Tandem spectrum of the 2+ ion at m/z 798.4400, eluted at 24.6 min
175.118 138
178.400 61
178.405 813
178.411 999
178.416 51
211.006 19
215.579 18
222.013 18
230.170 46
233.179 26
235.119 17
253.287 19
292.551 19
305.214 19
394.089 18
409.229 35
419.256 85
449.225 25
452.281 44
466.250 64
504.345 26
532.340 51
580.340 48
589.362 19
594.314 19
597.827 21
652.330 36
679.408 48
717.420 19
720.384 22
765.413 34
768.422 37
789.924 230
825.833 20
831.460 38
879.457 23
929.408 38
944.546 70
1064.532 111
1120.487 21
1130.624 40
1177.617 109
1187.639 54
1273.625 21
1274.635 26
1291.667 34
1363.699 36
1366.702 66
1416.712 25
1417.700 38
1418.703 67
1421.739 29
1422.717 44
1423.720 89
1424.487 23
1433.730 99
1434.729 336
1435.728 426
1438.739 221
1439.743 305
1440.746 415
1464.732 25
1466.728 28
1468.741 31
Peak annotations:
- y1, 175.118
- y3, 409.229
- y4, 466.250
- y5, 652.330
- y6, 765.413
- y7, 879.457
- y9, 1064.532
- y10, 1177.617
- b1, 419.256
- b2, 532.340
- b3, 589.362
- b4, 717.420
- b5, 831.460
- b6, 944.546
- b7, 1130.624
- b8, 1187.639
- y4-NH3, 449.225
- a2, 504.345
- prec-NH3++, 789.924
- whole tag, 305.214
Top hit: [+304.2071]-NLGQNLWGPHR (prob. 0.99)
Modified residues: a TMTpro tag on the N-terminus
Chemical formula: C65[13C]7H111N21[15N]2O18
Mass error: +0.1 ppm
Share of listed intensity explained: 20%
Cleavages seen: 9 of 10
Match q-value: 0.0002
Observed mass: 1594.865 Da
Stretches of unproven order: P9-H10

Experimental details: Source organism: Homo sapiens. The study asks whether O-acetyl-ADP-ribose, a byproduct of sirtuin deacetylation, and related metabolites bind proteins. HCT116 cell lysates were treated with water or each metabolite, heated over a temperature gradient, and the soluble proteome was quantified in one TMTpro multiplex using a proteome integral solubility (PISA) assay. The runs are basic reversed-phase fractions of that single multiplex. Sample conditions: strain: HCT116; material: cell lysate; extract: soluble fraction after 48-58 °C heat gradient; multiplexed treatments: water control, O-acetyl-ADP-ribose, ADP-ribose, nicotinamide, NAD, AMP (1 mM each). Protein digestion was performed with trypsin. Instrument and fragmentation method: Orbitrap Fusion Lumos, HCD.